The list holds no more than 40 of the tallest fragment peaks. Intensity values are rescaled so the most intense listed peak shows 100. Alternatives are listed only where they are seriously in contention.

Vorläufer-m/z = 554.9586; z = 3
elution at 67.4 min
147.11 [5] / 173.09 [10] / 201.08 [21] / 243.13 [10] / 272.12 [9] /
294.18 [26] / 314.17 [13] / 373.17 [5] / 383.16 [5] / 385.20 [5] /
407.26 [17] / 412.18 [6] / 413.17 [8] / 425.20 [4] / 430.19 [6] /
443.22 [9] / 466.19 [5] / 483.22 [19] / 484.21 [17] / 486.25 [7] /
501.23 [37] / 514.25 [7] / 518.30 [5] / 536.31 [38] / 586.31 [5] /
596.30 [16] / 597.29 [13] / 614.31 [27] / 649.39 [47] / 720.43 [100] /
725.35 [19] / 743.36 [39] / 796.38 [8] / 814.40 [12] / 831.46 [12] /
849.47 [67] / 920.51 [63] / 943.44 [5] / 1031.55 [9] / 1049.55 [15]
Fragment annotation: 147.11 -> y1 +K; 294.18 -> y2 +F; 407.26 -> y3 +I; 536.31 -> y4 +E; 649.39 -> y5 +I; 720.43 -> y6 +A; 849.47 -> y7 +E; 920.51 -> y8 +A; 1049.55 -> y9 +E; 430.19 -> b4; 501.23 -> b5 +A; 614.31 -> b6 +L; 743.36 -> b7 +E; 814.40 -> b8 +A; 943.44 -> b9 +E; 518.30 -> y4-H2O; 831.46 -> y7-H2O; 412.18 -> b4-H2O; 413.17 -> b4-NH3; 483.22 -> b5-H2O; 484.21 -> b5-NH3; 596.30 -> b6-H2O; 597.29 -> b6-NH3; 725.35 -> b7-H2O; 796.38 -> b8-H2O; 314.17 -> internal-EAL; 373.17 -> internal-TAEA; 443.22 -> internal-EALE
Call: QTAEALEAEAIEIFK
Estimated probability: 99%
Modifications: none
Chemical formula: C74H119N17O26
Precursor mass error: +1.7 ppm
Protein: Glucosidase 2 subunit beta (GCS2beta, Q9VJD1)
Species: Drosophila melanogaster
Neutral mass: 1661.854 Da
Residues whose order the peaks leave open: Q1-E4

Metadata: The specimen is from Drosophila melanogaster. The protease here was trypsin. Note that the instrument was Orbitrap Fusion Lumos.